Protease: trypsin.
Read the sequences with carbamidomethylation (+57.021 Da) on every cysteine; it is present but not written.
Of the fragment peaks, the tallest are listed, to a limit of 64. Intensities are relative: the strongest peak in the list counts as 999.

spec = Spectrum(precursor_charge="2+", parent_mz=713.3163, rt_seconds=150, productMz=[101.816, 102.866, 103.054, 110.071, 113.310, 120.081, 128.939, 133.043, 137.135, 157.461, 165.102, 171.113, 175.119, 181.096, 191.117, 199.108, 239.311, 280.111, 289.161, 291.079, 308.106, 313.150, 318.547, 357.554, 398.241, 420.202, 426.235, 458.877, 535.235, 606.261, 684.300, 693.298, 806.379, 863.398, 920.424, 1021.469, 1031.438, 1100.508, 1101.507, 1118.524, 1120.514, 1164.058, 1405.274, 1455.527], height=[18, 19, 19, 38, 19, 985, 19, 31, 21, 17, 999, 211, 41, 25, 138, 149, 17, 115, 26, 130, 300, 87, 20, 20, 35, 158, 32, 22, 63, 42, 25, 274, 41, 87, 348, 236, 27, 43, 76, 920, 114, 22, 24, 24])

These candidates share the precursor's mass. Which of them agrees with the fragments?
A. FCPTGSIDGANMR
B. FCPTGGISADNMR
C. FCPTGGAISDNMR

The answer is B. b and y ion matches: 7 for A, 11 for B and 9 for C.

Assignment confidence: 0.99
Interpreted peaks: 120.081 -> imm F | 1118.524 -> y11 | 920.424 -> y9 | 308.106 -> b2 | 693.298 -> y6 | 1021.469 -> y10 | 171.113 -> internal-GI | 420.202 -> y3 | 199.108 -> internal-PT | 280.111 -> a2 | 863.398 -> y8 | 313.150 -> internal-PTGG | 1101.507 -> y11-NH3 | 535.235 -> y4 | 1100.508 -> y11-H2O | 606.261 -> y5 | 175.119 -> y1 | 806.379 -> y7 | 426.235 -> internal-PTGGI | 133.043 -> imm C(cam) | 181.096 -> internal-PT-H2O